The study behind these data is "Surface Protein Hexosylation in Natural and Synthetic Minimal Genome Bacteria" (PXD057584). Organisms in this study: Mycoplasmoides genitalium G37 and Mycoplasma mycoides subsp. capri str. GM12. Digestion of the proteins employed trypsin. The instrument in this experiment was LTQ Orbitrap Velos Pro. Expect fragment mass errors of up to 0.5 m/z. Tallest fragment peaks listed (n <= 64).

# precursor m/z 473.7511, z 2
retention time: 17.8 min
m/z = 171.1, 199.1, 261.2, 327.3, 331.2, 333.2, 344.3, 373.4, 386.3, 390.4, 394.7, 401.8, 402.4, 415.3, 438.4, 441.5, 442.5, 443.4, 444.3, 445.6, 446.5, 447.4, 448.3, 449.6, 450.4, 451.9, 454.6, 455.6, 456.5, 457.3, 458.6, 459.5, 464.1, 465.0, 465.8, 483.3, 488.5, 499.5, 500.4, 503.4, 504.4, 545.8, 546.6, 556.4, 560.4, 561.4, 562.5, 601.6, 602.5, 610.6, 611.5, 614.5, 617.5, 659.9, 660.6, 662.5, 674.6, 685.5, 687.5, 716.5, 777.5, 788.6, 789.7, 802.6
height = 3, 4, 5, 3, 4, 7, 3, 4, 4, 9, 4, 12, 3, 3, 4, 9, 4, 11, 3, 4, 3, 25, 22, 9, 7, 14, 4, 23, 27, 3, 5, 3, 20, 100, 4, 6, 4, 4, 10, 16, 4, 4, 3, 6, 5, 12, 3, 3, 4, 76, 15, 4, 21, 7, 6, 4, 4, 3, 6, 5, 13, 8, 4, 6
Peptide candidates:
1) ASNNIGGSVK (99%)
PTMs: none | Chemical formula: C38H67N13O15 | Theoretical neutral mass: 945.4880 Da | Protein match: Small ribosomal subunit protein uS7 (rpsG, Q8VMU1) | Location: 126-135 | Precursor neutral mass: 945.488 Da | Cleavage: one end was not made by the enzyme | Stretches of unproven order: A1-S2, S8-K10
Labelled peaks:
  333.2 y3
  373.4 y4-NH3
  390.4 y4
  447.4 y5
  465.0 precursor-H2O++
  483.3 b5-NH3
  500.4 b5
  560.4 y6
  614.5 b7
  674.6 y7
  788.6 y8
  789.7 y8 isotope